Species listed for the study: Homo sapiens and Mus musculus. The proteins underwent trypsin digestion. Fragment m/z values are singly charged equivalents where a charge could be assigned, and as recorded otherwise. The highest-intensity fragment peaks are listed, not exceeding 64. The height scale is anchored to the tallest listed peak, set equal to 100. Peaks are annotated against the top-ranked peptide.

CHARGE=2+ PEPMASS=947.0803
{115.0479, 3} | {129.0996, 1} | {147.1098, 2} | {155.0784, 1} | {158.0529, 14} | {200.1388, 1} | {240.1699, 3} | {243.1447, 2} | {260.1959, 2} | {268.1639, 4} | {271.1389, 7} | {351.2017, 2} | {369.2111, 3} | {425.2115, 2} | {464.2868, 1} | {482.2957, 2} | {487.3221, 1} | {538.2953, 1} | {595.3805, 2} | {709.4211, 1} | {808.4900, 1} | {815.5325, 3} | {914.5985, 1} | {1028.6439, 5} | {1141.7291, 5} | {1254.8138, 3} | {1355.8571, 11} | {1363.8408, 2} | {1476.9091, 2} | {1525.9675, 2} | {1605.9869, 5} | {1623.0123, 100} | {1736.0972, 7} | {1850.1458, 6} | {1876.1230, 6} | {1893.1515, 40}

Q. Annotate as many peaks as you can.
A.
243.1447: a2
260.1959: y2
268.1639: internal IPG
271.1389: b2
369.2111: internal PGIT
425.2115: b4
482.2957: internal PGITL
487.3221: y4
538.2953: b5
595.3805: internal PGITLL
815.5325: y7
914.5985: y8
1028.6439: y9
1141.7291: y10
1254.8138: y11
1355.8571: y12
1525.9675: y14
1605.9869: y15-NH3
1623.0123: y15
1736.0972: y16
1893.1515: precursor

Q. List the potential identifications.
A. [Carbamyl]-NIPGITLLNVSKLNILK
Chance of being right: 90%

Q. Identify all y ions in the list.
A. y2, y4, y7, y8, y9, y10, y11, y12, y14, y15 and y16.

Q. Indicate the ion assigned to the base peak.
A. The ion observed at m/z 1623.0123 is y15. It represents the last 15 residues (PGITLLNVSKLNILK), charge 1+.

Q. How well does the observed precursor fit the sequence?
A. The calculated value is m/z 947.0802, and the resulting error is +0.1 ppm.